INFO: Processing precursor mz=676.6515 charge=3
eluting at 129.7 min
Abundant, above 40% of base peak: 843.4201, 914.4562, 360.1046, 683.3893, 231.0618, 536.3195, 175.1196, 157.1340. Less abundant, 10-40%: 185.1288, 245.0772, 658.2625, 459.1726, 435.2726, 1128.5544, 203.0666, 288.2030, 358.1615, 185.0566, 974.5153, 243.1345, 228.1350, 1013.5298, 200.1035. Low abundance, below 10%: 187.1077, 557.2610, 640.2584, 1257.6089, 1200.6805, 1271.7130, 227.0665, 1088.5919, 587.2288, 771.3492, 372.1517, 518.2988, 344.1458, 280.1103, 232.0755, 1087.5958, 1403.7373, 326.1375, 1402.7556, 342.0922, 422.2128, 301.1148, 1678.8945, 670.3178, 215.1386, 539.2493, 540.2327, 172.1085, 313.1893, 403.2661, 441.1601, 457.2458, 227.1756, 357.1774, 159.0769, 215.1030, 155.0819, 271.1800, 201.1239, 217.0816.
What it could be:
1. DDEVQALEDVAC[Carbamidomethyl]FTFIR (firm)
Mods: carbamidomethylation on C12 | Formula: C88H134N22O31S | Theoretical neutral mass: 2026.9306 Da | Intensity explained: 83% | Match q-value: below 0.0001 | Protein match: DUF4202 domain-containing protein (Pden_2333, A1B4I0) | Organism: Paracoccus denitrificans | Observed mass: 2026.933 Da | Order not shown by the fragments: A6-L7
Fragment annotation:
157.1340 → int(AL-CO)
172.1085 → int(QA-CO)
175.1196 → y1
185.1288 → int(AL)
187.1077 → int(DV-CO)
200.1035 → int(QA)
203.0666 → a2
215.1030 → int(DV)
215.1386 → int(LE-CO)
217.0816 → int(DE-CO)
227.0665 → int(DE-H2O)
228.1350 → int(VQ)
231.0618 → b2
232.0755 → int(AC[Carbamidomethyl])
243.1345 → int(LE)
245.0772 → int(DE)
271.1800 → y2-NH3
288.2030 → y2
313.1893 → int(QAL)
326.1375 → int(DEV-H2O)
342.0922 → b3-H2O
344.1458 → int(DEV)
357.1774 → int(EVQ)
358.1615 → int(LED)
360.1046 → b3
422.2128 → y6^2
435.2726 → y3
441.1601 → b4-H2O
459.1726 → b4
536.3195 → y4
587.2288 → b5
640.2584 → b6-H2O
683.3893 → y5
771.3492 → b7
843.4201 → y6
914.4562 → y7
1013.5298 → y8
1128.5544 → y9

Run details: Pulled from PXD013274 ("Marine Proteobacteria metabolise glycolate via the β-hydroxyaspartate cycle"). In terms of species, the sample is from Paracoccus denitrificans PD1222. Sample details: strain: PD1222; material: cells; time: mid-exponential phase; extract: SDS lysate, tryptic peptides (SP3). Enzymatic digestion was performed using trypsin. What were the spectra measured on? Q Exactive.